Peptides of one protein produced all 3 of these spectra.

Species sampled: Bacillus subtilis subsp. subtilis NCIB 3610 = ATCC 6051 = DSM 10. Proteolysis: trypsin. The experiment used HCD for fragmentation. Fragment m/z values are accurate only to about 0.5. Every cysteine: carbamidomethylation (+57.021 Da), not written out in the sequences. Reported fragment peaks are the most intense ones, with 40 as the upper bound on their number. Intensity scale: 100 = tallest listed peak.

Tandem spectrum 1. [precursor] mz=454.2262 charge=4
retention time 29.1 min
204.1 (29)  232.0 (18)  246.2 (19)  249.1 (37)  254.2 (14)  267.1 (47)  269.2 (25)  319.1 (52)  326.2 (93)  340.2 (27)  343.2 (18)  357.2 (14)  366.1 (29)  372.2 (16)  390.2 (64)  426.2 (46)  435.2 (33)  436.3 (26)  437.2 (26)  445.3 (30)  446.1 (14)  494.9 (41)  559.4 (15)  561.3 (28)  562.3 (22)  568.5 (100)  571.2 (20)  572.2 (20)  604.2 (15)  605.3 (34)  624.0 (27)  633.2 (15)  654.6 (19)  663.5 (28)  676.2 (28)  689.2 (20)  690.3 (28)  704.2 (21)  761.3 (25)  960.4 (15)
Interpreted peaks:
232.0 → y2
319.1 → y3
390.2 → y4
445.3 → y8(2+)
494.9 → y9(2+)
568.5 → y10(2+)
633.2 → y11(2+)
267.1 → b2
366.1 → b3
340.2 → b6(2+)
663.5 → b11(2+)
372.2 → y4-H2O
559.4 → y10-H2O(2+)
624.0 → y11-H2O(2+)
249.1 → b2-H2O
435.2 → b4-H2O
Possible identities:
- EHVSPEFVRDEVASGR - almost certain

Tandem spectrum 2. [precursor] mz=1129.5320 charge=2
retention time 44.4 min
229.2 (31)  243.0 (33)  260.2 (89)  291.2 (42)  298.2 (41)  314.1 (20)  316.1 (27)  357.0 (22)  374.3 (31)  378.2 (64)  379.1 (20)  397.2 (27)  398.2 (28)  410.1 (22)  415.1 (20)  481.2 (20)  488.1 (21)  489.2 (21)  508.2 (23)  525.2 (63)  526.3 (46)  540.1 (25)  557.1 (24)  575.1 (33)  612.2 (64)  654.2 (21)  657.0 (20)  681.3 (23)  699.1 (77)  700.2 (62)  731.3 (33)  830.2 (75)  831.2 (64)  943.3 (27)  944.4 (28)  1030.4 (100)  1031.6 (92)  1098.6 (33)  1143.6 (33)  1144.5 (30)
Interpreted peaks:
291.2 → y3
378.2 → y4
525.2 → y5
612.2 → y6
699.1 → y7
830.2 → y8
943.3 → y9
1030.4 → y10
1143.6 → y11
260.2 → b2
374.3 → b3
488.1 → b4
575.1 → b5
508.2 → y5-NH3
681.3 → y7-H2O
243.0 → b2-NH3
357.0 → b3-NH3
557.1 → b5-H2O
657.0 → b6-NH3
379.1 → y4 iso1
Possible identities:
- MQNNSVQQANISIMSSFSGSK - almost certain

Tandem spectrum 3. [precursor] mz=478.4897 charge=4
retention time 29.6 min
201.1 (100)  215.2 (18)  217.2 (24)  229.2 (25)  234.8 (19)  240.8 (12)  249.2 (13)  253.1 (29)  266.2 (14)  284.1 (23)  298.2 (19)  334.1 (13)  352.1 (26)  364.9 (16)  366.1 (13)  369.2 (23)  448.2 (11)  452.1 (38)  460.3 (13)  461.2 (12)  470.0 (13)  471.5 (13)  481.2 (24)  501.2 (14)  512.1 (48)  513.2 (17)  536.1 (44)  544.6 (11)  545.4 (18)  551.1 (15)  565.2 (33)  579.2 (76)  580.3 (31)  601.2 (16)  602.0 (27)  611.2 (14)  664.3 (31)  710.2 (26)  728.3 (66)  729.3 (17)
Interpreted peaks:
284.1 → y2
512.1 → y4
611.2 → y5
452.1 → y8(2+)
601.2 → y11(2+)
253.1 → b2
352.1 → b3
240.8 → b4(2+)
579.2 → b5
710.2 → b6
334.1 → b3-H2O
544.6 → y10(2+) or b10-H2O(2+)
513.2 → y4 iso1
580.3 → b5 iso1
Possible identities:
- HDVQVMIEGPGHVPMHK - almost certain

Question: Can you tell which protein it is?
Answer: Phosphomethylpyrimidine synthase (thiC, P45740).

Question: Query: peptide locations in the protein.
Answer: MQNNSVQQANISIMSSFSGSK (1-21), EHVSPEFVRDEVASGR (154-169), HDVQVMIEGPGHVPMHK (384-400).

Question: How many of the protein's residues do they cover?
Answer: 54 of 590 amino acid residues (9%).